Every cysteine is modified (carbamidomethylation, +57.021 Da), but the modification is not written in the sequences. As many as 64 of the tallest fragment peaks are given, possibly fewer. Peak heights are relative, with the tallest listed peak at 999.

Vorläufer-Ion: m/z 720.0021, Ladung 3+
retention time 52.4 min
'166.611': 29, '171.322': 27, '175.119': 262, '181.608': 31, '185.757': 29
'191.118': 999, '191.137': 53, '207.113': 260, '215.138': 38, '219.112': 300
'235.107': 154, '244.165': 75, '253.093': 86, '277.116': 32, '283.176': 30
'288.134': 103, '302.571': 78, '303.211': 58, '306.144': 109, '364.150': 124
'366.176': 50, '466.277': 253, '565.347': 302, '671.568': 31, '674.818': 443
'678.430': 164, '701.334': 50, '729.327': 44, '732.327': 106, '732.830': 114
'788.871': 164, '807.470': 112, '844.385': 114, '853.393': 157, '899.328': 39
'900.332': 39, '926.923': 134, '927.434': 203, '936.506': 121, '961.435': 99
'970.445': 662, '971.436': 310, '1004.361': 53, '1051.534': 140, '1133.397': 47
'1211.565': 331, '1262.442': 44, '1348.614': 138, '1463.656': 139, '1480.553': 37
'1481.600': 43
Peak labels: y1 (175.119); a2 (191.118); int FS-CO (207.113); b2 (219.112); int FS (235.107); int DH (253.093); int FE (277.116); y4 2+ (283.176); b3-H2O (288.134); y2 (303.211); b3 (306.144); int SFE (364.150); int LDH (366.176); y3 (466.277); y4 (565.347); y10 2+ (674.818); y5 (678.430); y11 2+ (732.327); y11 2+ 13C (732.830); y12 2+ (788.871); y6 (807.470); y13-H2O 2+ (844.385); y13 2+ (853.393); y14 2+ (926.923); y7 (936.506); y15-H2O 2+ (961.435); y15 2+ (970.445); y8 (1051.534); y9 (1211.565); y10 (1348.614); y11 (1463.656); b12 (1480.553)
ID: AFSFELDHCDEEIVYKR, confident
Modified residues: only the fixed ones | Calculated mass: 2156.9837 Da | Precursor mass error: +0.4 ppm | Explained intensity: 83% | Backbone bonds with an ion: 15 of 16 | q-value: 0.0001 | From protein: Catalase (ASPBRDRAFT_35995, A0A1L9UYS1) | Protein positions: 473-489 | Species: Aspergillus brasiliensis | Precursor neutral mass: 2156.984 Da | Order not shown by the fragments: A1-F2

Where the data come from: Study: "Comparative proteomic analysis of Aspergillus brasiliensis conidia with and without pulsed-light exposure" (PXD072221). The biological material was derived from Aspergillus brasiliensis CBS 101740. The sample: strain: CBS 101740; material: conidia; treatment: untreated control; dose: 0 J/cm2. Protease for the digest: trypsin. The measurements were made on Q Exactive HF.